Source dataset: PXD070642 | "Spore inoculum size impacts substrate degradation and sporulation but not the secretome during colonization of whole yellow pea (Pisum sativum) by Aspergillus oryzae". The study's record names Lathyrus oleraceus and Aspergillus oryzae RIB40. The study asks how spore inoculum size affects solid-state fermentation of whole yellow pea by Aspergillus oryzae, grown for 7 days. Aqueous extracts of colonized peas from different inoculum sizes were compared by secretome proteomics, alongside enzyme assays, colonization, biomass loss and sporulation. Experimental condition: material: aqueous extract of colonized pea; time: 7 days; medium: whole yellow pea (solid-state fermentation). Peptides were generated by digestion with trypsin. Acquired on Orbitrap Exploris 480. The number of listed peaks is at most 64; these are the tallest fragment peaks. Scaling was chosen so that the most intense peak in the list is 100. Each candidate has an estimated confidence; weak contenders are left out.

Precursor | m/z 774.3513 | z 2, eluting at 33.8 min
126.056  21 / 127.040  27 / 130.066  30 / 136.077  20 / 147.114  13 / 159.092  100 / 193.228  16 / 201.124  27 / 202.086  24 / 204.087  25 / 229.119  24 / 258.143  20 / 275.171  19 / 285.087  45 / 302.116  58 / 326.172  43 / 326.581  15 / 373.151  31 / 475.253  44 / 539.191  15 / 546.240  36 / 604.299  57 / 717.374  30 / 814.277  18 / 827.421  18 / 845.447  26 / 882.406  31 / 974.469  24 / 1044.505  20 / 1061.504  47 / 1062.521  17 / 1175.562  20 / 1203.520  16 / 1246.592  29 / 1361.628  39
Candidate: WDANSEQIEAEQK
Estimated confidence: 99%
Molecular formula: C65H98N18O26
Theoretical neutral mass: 1546.6900 Da
Error: -1.2 ppm
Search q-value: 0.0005
Protein's organism: Aspergillus oryzae
Measured neutral mass: 1546.688 Da
Termini: one end was not made by the enzyme
Order taken from the database: A10-E11
Fragment annotation: 159.092 is imm(W), 302.116 is b2, 604.299 is y5, 1061.504 is y9, 475.253 is y4, 1361.628 is y12, 373.151 is b3, 717.374 is y6, 1246.592 is y11, 845.447 is y7, 974.469 is y8, 1175.562 is y10, 258.143 is y2-NH3, 275.171 is y2, 827.421 is y7-H2O, 147.114 is y1